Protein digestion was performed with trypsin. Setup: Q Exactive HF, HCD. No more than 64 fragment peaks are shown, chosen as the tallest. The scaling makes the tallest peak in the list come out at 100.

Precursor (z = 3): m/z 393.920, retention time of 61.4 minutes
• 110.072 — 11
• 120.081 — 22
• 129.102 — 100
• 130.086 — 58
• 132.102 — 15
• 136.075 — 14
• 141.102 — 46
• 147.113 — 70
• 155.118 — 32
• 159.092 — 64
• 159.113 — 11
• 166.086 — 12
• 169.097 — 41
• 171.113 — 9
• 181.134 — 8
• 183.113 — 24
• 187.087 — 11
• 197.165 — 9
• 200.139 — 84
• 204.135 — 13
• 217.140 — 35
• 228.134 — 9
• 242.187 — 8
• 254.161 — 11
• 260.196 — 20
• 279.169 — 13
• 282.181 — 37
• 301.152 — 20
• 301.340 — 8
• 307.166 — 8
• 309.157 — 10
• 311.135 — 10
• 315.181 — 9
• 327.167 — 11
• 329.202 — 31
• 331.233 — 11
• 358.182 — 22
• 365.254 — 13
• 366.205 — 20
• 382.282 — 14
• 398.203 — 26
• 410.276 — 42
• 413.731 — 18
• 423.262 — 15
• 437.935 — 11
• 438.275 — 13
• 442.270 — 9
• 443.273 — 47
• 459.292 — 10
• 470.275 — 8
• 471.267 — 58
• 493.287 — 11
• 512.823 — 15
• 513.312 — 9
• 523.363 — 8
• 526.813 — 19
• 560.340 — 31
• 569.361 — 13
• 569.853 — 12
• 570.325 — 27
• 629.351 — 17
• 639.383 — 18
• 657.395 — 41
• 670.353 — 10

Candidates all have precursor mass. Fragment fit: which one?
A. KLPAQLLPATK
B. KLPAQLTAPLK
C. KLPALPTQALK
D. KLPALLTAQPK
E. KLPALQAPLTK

Which one? C, KLPALPTQALK. Matches (b and y ions) = 3 for A, 4 for B, 10 for C, 6 for D and 6 for E.

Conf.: almost certain, 99%
Peak labels:
y1-H2O: 129.10
y1-NH3: 130.09
y1: 147.11
b2: 242.19
y2: 260.20
int LPA: 282.18
int TQA: 301.15
int PTQ-H2O: 309.16
int PTQ: 327.17
y6(2+): 329.20
y3: 331.23
a4: 382.28
int PTQA: 398.20
b4: 410.28
y4-NH3: 442.27
y4: 459.29
b5: 523.36
y5: 560.34
y6-H2O: 639.38
y6: 657.40